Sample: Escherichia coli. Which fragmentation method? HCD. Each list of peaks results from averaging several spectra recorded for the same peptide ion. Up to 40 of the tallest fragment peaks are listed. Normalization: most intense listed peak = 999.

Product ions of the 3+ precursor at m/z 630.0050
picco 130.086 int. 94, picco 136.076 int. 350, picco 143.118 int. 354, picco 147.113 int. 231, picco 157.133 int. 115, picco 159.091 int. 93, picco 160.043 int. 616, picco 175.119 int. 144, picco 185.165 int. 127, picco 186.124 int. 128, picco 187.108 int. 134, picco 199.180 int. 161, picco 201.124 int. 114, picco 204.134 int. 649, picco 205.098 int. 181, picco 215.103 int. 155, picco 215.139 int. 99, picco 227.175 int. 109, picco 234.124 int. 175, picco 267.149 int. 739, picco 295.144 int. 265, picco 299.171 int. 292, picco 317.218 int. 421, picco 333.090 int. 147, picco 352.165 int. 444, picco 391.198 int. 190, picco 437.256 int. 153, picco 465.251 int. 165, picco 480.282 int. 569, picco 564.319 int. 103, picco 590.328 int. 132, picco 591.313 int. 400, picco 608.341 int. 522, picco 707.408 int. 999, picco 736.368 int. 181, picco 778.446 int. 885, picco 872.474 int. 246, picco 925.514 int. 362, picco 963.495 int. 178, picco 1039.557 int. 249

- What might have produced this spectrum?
  - FFGLVDGLNFAVQYLGK 0.99

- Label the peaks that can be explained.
  147.113 y1
204.134 y2
317.218 y3
480.282 y4
608.341 y5
707.408 y6
778.446 y7
925.514 y8
1039.557 y9
295.144 b2
352.165 b3
465.251 b4
564.319 b5
736.368 b7
963.495 b9
130.086 y1-NH3
186.124 y2-H2O
187.108 y2-NH3
591.313 y5-NH3
267.149 a2
437.256 a4
205.098 int(FG)
215.103 int(VD)
299.171 int(AVQ)
391.198 int(VQY)
136.076 imm. Y

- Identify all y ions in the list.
  y1, y2, y3, y4, y5, y6, y7, y8 and y9.

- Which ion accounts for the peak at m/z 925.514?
  m/z 925.514 = y8; the last 8 residues (FAVQYLGK), charge 1+.